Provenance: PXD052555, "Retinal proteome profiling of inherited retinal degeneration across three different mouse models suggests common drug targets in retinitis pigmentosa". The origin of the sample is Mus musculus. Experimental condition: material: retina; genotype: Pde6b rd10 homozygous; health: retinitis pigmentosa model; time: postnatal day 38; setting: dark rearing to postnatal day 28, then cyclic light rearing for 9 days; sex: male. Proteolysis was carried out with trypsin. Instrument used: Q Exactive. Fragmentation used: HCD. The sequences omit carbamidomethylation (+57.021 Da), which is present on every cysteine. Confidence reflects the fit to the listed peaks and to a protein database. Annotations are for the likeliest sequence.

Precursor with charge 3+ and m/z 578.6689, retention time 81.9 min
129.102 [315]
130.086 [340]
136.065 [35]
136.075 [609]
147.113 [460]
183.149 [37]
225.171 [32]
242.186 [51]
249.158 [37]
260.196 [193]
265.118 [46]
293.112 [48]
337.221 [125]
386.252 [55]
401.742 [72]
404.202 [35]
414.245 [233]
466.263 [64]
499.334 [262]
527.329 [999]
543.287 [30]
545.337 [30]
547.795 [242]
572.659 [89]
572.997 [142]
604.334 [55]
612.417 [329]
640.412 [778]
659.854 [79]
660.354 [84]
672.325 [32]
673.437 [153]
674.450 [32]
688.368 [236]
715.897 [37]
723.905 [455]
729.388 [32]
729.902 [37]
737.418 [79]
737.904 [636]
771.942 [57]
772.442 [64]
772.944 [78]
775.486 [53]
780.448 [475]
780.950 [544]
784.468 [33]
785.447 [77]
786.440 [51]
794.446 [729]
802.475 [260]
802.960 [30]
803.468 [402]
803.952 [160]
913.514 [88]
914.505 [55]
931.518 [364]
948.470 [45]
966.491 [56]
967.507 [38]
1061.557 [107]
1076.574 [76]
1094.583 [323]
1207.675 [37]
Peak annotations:
| m/z | ion |
|---|---|
| 527.329 | b5 |
| 640.412 | b6 |
| 794.446 | b14^2+ |
| 737.904 | b13^2+ |
| 136.075 | imm Y |
| 780.950 | y14-18^2+ isotope |
| 780.448 | y14-18^2+ |
| 147.113 | y1 |
| 723.905 | y13-18^2+ |
| 803.468 | b7 |
| 931.518 | y8 |
| 130.086 | y1-17 |
| 612.417 | a6 |
| 1094.583 | y9 |
| 129.102 | y1-18 |
| 499.334 | a5 |
| 802.475 | y7 |
| 547.795 | y9^2+ |
| 688.368 | b12^2+ |
| 414.245 | b4 |
| 260.196 | y2 |
| 673.437 | y6 |
| 572.997 | precursor-17^3+ |
| 337.221 | y6^2+ |
| 1061.557 | b9 |
| 572.659 | precursor-18^3+ |
| 913.514 | y8-18 |
| 660.354 | b11^2+ isotope |
| 659.854 | b11^2+ |
| 785.447 | y7-17 |
| 1076.574 | y9-18 |
| 401.742 | y7^2+ |
| 466.263 | y8^2+ |
| 604.334 | y10^2+ |
| 386.252 | a4 |
| 914.505 | b8-18 |
| 775.486 | a7 |
| 242.186 | y2-18 |
| 293.112 | int YE |
| 265.118 | int YE-28 |
| 1207.675 | y10 |
| 784.468 | y7-18 |
| 729.388 | b13-17^2+ |
Proposed sequence: RISGLIYEETRGVLK (very strong)
Modified residues: none; Molecular formula: C77H132N22O23; Precursor error: +0.8 ppm; Cleavages seen: 10 of 14; Order taken from the database: R1-G4, T10-R11